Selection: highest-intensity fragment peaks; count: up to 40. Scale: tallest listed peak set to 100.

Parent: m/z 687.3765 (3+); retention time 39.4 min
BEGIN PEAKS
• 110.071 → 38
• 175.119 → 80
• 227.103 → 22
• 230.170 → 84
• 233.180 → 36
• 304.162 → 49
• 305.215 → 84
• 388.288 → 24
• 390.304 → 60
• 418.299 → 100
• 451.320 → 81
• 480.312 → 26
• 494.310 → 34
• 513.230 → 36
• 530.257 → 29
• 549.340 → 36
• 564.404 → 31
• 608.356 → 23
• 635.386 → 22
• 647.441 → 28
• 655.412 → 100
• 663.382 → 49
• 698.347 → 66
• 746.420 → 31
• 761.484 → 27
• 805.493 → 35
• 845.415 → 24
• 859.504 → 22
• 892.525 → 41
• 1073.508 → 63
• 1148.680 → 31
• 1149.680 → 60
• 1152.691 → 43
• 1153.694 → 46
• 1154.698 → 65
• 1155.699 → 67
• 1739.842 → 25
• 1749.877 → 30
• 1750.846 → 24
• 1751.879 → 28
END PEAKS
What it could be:
  (tmtpro)-K(tmtpro)SYPMFPAPEER 99%
Modifications: a TMTpro tag on the N-terminus and a TMTpro tag on K1
Molecular formula: C82[13C]14H148N18[15N]4O25S
Bonds covered: 6 of 11
Protein: Cleavage and polyadenylation specificity factor subunit 2 (CPSF2, Q9P2I0)
Residues: 459-470
Neutral mass: 2059.108 Da
Stretches of unproven order: K1-Y3, P4-M5, P7-A8, P9-E10
Ion assignments:
BEGIN PEAKS
• 110.071 → 38 <n/a>
• 175.119 → 80 <y1>
• 227.103 → 22 <n/a>
• 230.170 → 84 <n/a>
• 233.180 → 36 <n/a>
• 304.162 → 49 <y2>
• 305.215 → 84 <whole tag>
• 388.288 → 24 <n/a>
• 390.304 → 60 <n/a>
• 418.299 → 100 <n/a>
• 451.320 → 81 <n/a>
• 480.312 → 26 <n/a>
• 494.310 → 34 <b3 2+>
• 513.230 → 36 <y4-NH3>
• 530.257 → 29 <y4>
• 549.340 → 36 <n/a>
• 564.404 → 31 <n/a>
• 608.356 → 23 <b5 2+>
• 635.386 → 22 <n/a>
• 647.441 → 28 <n/a>
• 655.412 → 100 <n/a>
• 663.382 → 49 <n/a>
• 698.347 → 66 <y6>
• 746.420 → 31 <n/a>
• 761.484 → 27 <n/a>
• 805.493 → 35 <n/a>
• 845.415 → 24 <y7>
• 859.504 → 22 <n/a>
• 892.525 → 41 <n/a>
• 1073.508 → 63 <y9>
• 1148.680 → 31 <n/a>
• 1149.680 → 60 <n/a>
• 1152.691 → 43 <n/a>
• 1153.694 → 46 <n/a>
• 1154.698 → 65 <n/a>
• 1155.699 → 67 <n/a>
• 1739.842 → 25 <n/a>
• 1749.877 → 30 <n/a>
• 1750.846 → 24 <n/a>
• 1751.879 → 28 <n/a>
END PEAKS

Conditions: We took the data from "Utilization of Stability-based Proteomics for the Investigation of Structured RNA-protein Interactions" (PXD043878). The sample was sourced from Homo sapiens. Digestion: trypsin. Instrument used: Orbitrap Exploris 480. Fragmentation used: HCD.